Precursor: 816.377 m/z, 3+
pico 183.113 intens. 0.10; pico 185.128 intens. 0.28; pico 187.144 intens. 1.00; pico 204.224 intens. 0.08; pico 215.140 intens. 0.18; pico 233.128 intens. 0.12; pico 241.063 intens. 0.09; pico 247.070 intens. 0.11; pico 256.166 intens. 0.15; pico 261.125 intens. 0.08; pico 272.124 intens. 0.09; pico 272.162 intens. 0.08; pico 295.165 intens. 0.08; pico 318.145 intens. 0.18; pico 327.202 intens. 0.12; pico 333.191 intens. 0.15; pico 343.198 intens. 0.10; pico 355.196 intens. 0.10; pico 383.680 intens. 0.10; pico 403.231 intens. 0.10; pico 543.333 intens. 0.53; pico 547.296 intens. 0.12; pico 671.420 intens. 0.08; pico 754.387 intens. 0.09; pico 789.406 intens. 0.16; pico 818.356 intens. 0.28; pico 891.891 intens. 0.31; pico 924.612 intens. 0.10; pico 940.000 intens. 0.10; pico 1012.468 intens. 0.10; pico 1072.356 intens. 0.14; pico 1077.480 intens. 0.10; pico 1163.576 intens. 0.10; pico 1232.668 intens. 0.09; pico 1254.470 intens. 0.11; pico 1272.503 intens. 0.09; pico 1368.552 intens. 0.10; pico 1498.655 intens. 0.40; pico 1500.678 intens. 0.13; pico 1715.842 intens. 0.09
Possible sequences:
1. C[Pyro-carbamidomethyl]PESGEHYEVTLLHFLQEYL, probability 40%
Measured neutral mass: 2446.109 Da
Peak identities: 295.165 y2, 241.063 b2, 1072.356 b9, 1498.655 b13, 818.356 b14++, 891.891 b15++, 1012.468 b17++, 1254.470 b11-H2O

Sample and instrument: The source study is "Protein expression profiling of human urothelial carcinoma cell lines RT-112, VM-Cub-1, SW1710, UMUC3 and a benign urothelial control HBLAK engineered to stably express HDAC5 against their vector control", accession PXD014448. The sample derives from Homo sapiens. Conditions of this sample: strain: VM-CUB-1; material: cultured cells; genotype: HDAC5 overexpression (lentiviral); health: urothelial carcinoma; medium: DMEM GlutaMAX with 10% fetal calf serum. Peptides were produced with trypsin as the protease. Fragmentation: HCD; instrument: Q Exactive.